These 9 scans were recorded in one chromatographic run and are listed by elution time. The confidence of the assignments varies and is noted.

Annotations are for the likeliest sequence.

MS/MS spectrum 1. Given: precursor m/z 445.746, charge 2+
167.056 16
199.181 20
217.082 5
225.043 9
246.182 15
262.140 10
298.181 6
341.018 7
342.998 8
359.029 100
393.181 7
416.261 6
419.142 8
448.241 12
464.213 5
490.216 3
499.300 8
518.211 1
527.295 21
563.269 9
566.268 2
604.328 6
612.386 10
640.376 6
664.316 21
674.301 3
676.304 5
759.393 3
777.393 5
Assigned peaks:
* 246.182 = y2
* 448.241 = y4
* 563.269 = y5
* 664.316 = y6
* 759.393 = y7-H2O
* 199.181 = a2
* 419.142 = int TN[Deamidated]SD
Sequence: ILTN[Deamidated]SDVK (0.99)
PTMs: deamidation on N4
Explained intensity: 26%
Observed mass: 889.477 Da

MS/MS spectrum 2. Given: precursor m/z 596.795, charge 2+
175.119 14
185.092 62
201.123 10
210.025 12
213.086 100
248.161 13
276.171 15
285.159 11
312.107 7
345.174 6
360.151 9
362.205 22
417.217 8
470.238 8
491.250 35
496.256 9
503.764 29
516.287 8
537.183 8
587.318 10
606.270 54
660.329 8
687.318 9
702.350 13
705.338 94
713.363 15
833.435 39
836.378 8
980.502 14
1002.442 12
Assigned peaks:
* 248.161 = y2
* 362.205 = y3
* 491.250 = y4
* 606.270 = y5
* 705.338 = y6
* 833.435 = y7
* 417.217 = y7^2+
* 980.502 = y8
* 213.086 = b2
* 360.151 = b3
* 587.318 = b5
* 702.350 = b6
* 345.174 = y3-NH3
* 687.318 = y6-H2O
* 470.238 = b4-H2O
* 285.159 = b5-H2O^2+
* 185.092 = a2
* 276.171 = int FK
Sequence: [Delta:H(2)C(2)]-ADFKVDENTK (0.90)
PTMs: an acetaldehyde adduct on the N-terminus
Explained intensity: 79%
Protein match: Alpha-1-antitrypsin homolog (LOC106608112, A0A1S3SAE4)
Observed mass: 1191.575 Da

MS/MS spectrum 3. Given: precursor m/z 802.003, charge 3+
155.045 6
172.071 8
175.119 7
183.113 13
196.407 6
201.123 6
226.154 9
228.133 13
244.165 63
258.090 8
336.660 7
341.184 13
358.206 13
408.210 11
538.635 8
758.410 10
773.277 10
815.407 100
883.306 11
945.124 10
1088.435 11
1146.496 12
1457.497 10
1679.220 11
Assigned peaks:
* 244.165 = y2
* 358.206 = y3
* 815.407 = y7
* 408.210 = y7^2+
* 1146.496 = y10
* 228.133 = b2
* 226.154 = y2-H2O
* 341.184 = y3-NH3
* 172.071 = int NG
* 183.113 = int SL-H2O
* 201.123 = int SL
* 258.090 = int PC[Carbamidomethyl]
Sequence: INGDC[Carbamidomethyl]DSTHQQDTDPC[Carbamidomethyl]SLNPK picked at isotope +2 (0.60) or INGDC[Carbamidomethyl]DSTHQQ[Deamidated]DTDPC[Carbamidomethyl]SLNPK picked at isotope +1 (0.15) or INGDC[Carbamidomethyl]DSTHQ[Deamidated]QDTDPC[Carbamidomethyl]SLNPK picked at isotope +1 (0.10)
Protein match: von Willebrand factor (vwf, A0ABM3CDC4)
Observed mass: 2402.987 Da (M+2 peak)

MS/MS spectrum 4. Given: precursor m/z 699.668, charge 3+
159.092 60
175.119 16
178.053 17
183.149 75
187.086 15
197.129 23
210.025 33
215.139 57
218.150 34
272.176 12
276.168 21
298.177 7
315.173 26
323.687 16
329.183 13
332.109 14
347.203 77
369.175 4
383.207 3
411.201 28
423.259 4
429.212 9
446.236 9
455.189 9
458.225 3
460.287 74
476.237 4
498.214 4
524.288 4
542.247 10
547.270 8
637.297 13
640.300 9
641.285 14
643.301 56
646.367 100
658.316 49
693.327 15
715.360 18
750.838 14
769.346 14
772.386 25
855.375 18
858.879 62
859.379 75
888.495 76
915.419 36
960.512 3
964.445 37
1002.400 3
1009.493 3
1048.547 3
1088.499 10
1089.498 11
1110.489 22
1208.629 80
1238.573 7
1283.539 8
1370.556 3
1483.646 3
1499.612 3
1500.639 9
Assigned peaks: nothing assigned
Sequence: no reliable match
Observed mass: 2095.982 Da

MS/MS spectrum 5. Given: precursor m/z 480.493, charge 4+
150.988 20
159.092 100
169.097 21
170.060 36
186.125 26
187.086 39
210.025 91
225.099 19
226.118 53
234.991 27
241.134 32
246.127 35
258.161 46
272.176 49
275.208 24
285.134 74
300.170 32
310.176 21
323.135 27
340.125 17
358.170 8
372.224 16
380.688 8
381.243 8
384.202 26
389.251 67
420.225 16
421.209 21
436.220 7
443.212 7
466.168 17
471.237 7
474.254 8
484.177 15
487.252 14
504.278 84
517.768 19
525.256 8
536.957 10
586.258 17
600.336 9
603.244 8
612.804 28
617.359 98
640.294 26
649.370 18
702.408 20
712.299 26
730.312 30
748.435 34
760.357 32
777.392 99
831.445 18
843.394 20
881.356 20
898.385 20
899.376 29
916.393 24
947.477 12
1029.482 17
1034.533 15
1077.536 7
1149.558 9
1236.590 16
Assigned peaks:
* 275.208 = y2
* 389.251 = y3
* 504.278 = y4
* 617.359 = y5
* 777.392 = y6
* 474.254 = y8^2+
* 1034.533 = y9
* 517.768 = y9^2+
* 1149.558 = y10
* 1236.590 = y11
* 300.170 = b2
* 443.212 = b7^2+
* 1029.482 = b9
* 372.224 = y3-NH3
* 487.252 = y4-NH3
* 600.336 = y5-NH3
* 380.688 = y6-NH3^2+
* 272.176 = a2
* 225.099 = int HS
* 285.134 = int FH
* 340.125 = int HSN[Deamidated]
* 358.170 = int DNK
* 384.202 = int VFH
* 471.237 = int VFHS
* 159.092 = immonium W
Sequence: IWVFHSN[Deamidated]SGLC[Carbamidomethyl]LDNKK (0.98)
PTMs: deamidation on N7 and carbamidomethylation on C11
Explained intensity: 47%
Observed mass: 1917.943 Da

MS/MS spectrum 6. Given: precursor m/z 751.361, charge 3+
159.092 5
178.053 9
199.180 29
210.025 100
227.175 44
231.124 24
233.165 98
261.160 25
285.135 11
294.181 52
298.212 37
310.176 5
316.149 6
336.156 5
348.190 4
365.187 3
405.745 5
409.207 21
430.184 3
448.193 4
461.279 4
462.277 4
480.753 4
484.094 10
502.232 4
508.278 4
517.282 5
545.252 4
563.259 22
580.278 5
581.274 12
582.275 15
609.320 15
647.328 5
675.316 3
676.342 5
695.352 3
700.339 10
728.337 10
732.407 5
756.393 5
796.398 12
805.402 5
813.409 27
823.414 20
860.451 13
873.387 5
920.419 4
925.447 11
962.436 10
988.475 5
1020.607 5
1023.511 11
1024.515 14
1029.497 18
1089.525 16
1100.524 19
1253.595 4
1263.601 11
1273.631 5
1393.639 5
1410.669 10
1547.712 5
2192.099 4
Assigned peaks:
* 294.181 = y2
* 409.207 = y3
* 508.278 = y4
* 609.320 = y5
* 756.393 = y6
* 813.409 = y7
* 1029.497 = y9
* 1100.524 = y10
* 1263.601 = y11
* 1410.669 = y12
* 1547.712 = y13
* 261.160 = b2
* 988.475 = b8
* 796.398 = y7-NH3
* 925.447 = y8-NH3
* 1393.639 = y12-NH3
* 823.414 = b7-H2O
* 233.165 = a2
* 285.135 = int HF
* 316.149 = int TVD
* 348.190 = int FTV
Sequence: FLEDAKHFYASEGFTVDFK picked at isotope +1 (0.99)
PTMs: none
Explained intensity: 43%
Protein match: Alpha-1-antitrypsin homolog (LOC106608112, A0A1S3SAE4)
Observed mass: 2251.061 Da (M+1 peak)

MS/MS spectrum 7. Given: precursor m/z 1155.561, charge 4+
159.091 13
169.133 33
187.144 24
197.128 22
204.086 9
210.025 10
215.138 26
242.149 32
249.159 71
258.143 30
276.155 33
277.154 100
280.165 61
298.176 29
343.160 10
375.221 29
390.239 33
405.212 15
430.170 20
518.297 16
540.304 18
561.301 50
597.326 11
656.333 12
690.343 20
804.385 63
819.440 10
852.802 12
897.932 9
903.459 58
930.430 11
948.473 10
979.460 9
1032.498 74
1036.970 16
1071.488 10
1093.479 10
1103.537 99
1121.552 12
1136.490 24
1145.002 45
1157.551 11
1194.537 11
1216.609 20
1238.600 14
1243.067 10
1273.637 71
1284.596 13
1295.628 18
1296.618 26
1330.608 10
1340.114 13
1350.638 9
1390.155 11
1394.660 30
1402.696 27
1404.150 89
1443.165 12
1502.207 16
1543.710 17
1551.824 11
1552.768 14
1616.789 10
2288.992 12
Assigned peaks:
* 276.155 = y2
* 375.221 = y3
* 561.301 = y4
* 690.343 = y5
* 804.385 = y6
* 903.459 = y7
* 1032.498 = y8
* 1103.537 = y9
* 1216.609 = y10
* 1273.637 = y11
* 1402.696 = y12
* 1616.789 = y14
* 277.154 = b2
* 390.239 = b3
* 518.297 = b4
* 819.440 = b7
* 948.473 = b8
* 1121.552 = b19^2+
* 1238.600 = b21^2+
* 1404.150 = b24^2+
* 1502.207 = b26^2+
* 258.143 = y2-H2O
* 1330.608 = b23-H2O^2+
* 1543.710 = b27-H2O^2+
* 249.159 = a2
* 169.133 = int PV-CO
* 187.144 = int TL-CO
* 197.128 = int PV
* 215.138 = int TL
* 242.149 = int LQ
* 280.165 = int PVT-H2O
* 298.176 = int PVT
* 343.160 = int EVN
* 405.212 = int YLQ
* 430.170 = int NEW
* 540.304 = int PVTLE
* 597.326 = int PVTLEG
* 159.091 = immonium W
Sequence: LYLQPGFEPKPEFVHQ[Deamidated]SQDAYDSEPVTLEGLAEVNEWVEK (0.45) or LYLQPGFEPKPEFVHQSQ[Deamidated]DAYDSEPVTLEGLAEVNEWVEK (0.40)
Protein match: Alpha-2-antiplasmin isoform X1 (LOC106612935, A0A1S3T0F6)
Observed mass: 4618.215 Da

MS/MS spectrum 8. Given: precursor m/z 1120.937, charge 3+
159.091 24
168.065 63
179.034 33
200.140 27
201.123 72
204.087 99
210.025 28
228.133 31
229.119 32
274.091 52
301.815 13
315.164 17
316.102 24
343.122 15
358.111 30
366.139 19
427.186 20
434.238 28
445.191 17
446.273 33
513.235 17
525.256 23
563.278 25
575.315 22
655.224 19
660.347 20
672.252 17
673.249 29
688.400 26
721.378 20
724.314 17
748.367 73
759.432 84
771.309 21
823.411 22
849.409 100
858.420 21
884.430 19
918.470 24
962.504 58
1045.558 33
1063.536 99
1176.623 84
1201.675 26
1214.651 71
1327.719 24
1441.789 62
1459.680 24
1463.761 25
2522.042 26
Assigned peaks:
* 446.273 = y4
* 575.315 = y5
* 688.400 = y6
* 759.432 = y7
* 1214.651 = y11
* 1327.719 = y12
* 1441.789 = y13
* 721.378 = y13^2+
* 445.191 = b4
* 858.420 = b8
* 427.186 = b4-H2O
* 315.164 = int SNL
Sequence: TDLDSNLVYDKVTILNLNINNNLALEASLR picked at isotope +2 (0.85) or another sequence or form (0.15)
PTMs: none
Explained intensity: 23%
Protein match: Apolipoprotein B-100 (apoba, A0A1S3SQ44)
Observed mass: 3359.789 Da (M+2 peak)

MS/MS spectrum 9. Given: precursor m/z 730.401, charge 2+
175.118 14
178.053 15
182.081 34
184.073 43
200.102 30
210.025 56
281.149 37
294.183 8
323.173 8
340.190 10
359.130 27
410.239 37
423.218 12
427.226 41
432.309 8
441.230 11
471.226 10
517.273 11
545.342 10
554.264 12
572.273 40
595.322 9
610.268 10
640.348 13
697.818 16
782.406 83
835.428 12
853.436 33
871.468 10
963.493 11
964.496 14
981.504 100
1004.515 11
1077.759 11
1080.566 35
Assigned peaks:
* 182.081 = y1
* 281.149 = y2
* 471.226 = b4
* 572.273 = b5
* 782.406 = b7
* 981.504 = b9
* 1080.566 = b10
* 554.264 = b5-H2O
* 835.428 = b8-H2O
* 963.493 = b9-H2O
* 200.102 = int AQ
* 410.239 = int PLAQ
* 441.230 = int PELT
Sequence: MPELTPLAQVVVY (0.99)
PTMs: none
Explained intensity: 54%
Observed mass: 1458.787 Da
Peptide ends: one end was not made by the enzyme

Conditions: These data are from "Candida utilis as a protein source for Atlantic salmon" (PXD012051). The origin of the sample is Salmo salar. Atlantic salmon were fed a fishmeal control diet or diets with soybean meal and/or Candida utilis yeast to study distal intestine responses and plasma proteome changes. Plasma from four fish per diet (fishmeal, soybean meal, soybean meal plus 200 g/kg C. utilis, fishmeal plus 200 g/kg C. utilis) was sampled after 30 days of feeding and analysed by label-free proteomics. Sample conditions: material: blood plasma. The protease used was trypsin. Recorded on Q Exactive.